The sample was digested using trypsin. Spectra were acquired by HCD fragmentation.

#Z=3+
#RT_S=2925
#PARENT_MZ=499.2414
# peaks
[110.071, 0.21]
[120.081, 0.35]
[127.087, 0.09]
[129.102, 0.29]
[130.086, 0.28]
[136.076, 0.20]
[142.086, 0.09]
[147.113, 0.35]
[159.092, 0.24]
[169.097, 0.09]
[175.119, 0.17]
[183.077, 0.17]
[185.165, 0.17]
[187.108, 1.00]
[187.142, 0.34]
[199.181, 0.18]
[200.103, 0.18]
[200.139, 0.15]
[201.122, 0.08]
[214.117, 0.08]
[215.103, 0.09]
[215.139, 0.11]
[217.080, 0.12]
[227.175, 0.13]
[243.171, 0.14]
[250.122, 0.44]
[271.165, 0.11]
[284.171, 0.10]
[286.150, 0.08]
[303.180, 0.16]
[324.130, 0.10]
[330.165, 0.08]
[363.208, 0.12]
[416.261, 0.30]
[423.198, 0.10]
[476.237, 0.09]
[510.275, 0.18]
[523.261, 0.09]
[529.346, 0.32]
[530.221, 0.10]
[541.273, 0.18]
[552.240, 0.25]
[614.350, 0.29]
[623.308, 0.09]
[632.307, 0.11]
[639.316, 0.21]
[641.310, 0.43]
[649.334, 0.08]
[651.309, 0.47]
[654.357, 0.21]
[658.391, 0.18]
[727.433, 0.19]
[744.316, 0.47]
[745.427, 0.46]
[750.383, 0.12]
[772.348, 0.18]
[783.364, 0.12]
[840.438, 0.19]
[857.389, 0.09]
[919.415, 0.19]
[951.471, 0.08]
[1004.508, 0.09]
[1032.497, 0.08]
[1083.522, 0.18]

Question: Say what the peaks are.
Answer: 120.08 -> imm(F), 129.10 -> y1-18, 130.09 -> y1-17, 147.11 -> y1, 187.11 -> a2, 215.10 -> b2, 250.12 -> y2, 363.21 -> y3, 510.28 -> y4, 530.22 -> ERED internal, 632.31 -> y10-18^2+, 639.32 -> y5, 641.31 -> y10^2+, 744.32 -> b6

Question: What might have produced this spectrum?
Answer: DVEREDIEFICK
Match confidence: firm
Not ruled out: none

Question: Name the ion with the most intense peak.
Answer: At m/z 187.108: a2, corresponding to the first 2 residues (DV), charge 1+, minus CO.

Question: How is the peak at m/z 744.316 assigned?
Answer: Assignment for m/z 744.316: b6, i.e. the first 6 residues (DVERED), charge 1+.

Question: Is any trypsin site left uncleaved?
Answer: The enzyme failed to cut after R4, giving a count of 1.